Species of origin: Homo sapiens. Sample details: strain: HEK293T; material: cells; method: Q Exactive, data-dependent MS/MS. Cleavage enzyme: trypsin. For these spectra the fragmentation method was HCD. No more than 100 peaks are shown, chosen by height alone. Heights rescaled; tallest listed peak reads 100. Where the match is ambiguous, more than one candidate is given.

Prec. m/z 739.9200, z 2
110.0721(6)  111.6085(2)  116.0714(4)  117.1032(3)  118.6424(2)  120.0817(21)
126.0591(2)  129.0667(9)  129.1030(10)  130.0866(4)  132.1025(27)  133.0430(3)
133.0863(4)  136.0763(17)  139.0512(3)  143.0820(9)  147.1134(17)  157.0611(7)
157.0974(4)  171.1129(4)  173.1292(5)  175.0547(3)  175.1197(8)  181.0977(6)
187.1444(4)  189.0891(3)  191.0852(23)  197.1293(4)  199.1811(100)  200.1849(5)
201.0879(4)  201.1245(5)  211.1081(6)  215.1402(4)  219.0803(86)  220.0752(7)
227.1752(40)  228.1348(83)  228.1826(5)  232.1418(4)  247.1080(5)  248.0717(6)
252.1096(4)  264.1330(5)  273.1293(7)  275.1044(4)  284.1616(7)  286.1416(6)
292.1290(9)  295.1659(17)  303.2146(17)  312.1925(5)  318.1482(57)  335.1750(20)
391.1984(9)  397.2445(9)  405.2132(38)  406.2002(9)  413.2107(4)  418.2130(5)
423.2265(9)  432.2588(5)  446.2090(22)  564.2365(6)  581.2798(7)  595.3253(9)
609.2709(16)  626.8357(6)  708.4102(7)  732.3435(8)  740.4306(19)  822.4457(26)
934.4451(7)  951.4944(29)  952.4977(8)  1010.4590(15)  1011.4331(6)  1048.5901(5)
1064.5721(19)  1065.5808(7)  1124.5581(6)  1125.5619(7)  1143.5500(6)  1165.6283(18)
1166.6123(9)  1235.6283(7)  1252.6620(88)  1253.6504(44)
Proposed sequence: LISTLENLYERK
Confidence: probable, 90%
Mods: none | Formula: C66H111N17O21 | Calculated monoisotopic mass: 1477.8140 Da | Mass error: +7.7 ppm | Share of listed intensity explained: 38% | Bonds covered: 10 of 11 | From protein: RecQ-like DNA helicase BLM (BLM, P54132) | Protein's organism: Homo sapiens | Neutral mass: 1477.825 Da | Residues the ladder does not order: none
Identified fragments:
199.18 a2
1252.66 y10
227.18 b2
951.49 y7
822.45 y6
1064.57 y8
1165.63 y9
147.11 y1
303.21 y2
136.08 imm. Y
129.10 y1-H2O
406.20 int. LYE
391.20 int. NLY
397.24 b4-H2O
595.33 y4
952.50 y7 13C
1065.58 y8 13C
708.41 y5
1235.63 y10-NH3
626.84 y10^2
200.18 a2 13C
432.26 y3
130.09 y1-NH3